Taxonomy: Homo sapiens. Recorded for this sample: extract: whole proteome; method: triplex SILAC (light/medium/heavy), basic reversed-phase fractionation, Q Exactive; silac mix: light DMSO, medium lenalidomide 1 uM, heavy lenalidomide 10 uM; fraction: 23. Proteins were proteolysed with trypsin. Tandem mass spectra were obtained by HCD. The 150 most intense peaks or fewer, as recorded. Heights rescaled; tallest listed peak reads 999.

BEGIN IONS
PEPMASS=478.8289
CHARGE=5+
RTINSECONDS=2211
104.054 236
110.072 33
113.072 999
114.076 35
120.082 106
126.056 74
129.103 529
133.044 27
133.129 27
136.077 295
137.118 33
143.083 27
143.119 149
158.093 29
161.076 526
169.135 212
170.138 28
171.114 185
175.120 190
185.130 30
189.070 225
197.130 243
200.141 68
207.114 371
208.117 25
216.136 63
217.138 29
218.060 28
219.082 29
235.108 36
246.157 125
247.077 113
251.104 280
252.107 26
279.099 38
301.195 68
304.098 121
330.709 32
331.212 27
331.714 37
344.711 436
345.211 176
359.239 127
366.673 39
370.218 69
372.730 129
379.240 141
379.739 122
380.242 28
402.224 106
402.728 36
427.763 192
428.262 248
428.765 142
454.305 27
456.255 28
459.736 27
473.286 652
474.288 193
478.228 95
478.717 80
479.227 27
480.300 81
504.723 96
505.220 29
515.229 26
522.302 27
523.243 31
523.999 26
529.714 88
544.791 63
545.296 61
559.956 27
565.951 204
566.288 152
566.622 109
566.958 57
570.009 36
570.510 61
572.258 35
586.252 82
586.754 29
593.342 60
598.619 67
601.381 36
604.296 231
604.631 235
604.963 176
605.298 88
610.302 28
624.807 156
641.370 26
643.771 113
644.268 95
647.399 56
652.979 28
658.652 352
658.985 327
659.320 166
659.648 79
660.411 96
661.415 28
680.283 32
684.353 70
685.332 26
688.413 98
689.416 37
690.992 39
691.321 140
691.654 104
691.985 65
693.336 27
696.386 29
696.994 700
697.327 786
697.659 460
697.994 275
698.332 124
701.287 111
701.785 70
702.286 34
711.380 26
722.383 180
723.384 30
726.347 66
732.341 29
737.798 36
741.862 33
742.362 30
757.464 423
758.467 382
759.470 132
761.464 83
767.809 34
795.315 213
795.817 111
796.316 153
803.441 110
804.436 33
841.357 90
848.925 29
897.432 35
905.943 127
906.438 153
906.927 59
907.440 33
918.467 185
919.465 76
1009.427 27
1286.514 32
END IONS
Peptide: LGMDYDGRPHC(cam)GLDDSKNIAR
Certainty: 0.99
Modifications: carbamidomethylation on C11
Formula: C98H156N32O34S2
Precursor error: +7.4 ppm
Matched intensity: 47%
Bonds covered: 18 of 20
Order not shown by the fragments: L1-G2, G7-R8
Labelled peaks: 104.054: immonium M, 110.072: immonium H, 133.044: immonium C(cam), 136.077: immonium Y, 143.119: a2, 158.093: y1-17, 171.114: b2, 175.120: y1, 246.157: y2, 301.195: y5^2+, 304.098: internal-GMD, 344.711: y6^2+, 345.211: y6^2+ 13C, 359.239: y3, 402.224: y7^2+, 402.728: y7^2+ 13C, 456.255: y4-17, 459.736: y8^2+, 473.286: y4, 474.288: y4 13C, 544.791: y10^2+, 545.296: y10^2+ 13C, 565.951: y15^3+, 566.288: y15^3+ 13C, 566.622: y15^3+ 13C2, 566.958: y15^3+ 13C3, 601.381: y5, 604.296: y16^3+, 604.631: y16^3+ 13C, 604.963: y16^3+ 13C2, 605.298: y16^3+ 13C3, 624.807: y11^2+, 658.652: y17^3+, 658.985: y17^3+ 13C, 659.320: y17^3+ 13C2, 659.648: y17^3+ 13C3, 680.283: b12^2+, 688.413: y6, 689.416: y6 13C, 693.336: y12^2+, 696.994: y18^3+, 697.327: y18^3+ 13C, 697.659: y18^3+ 13C2, 697.994: y18^3+ 13C3, 741.862: y13^2+, 742.362: y13^2+ 13C, 803.441: y7, 897.432: y16-17^2+, 905.943: y16^2+, 906.438: y16^2+ 13C, 918.467: y8, 919.465: y8 13C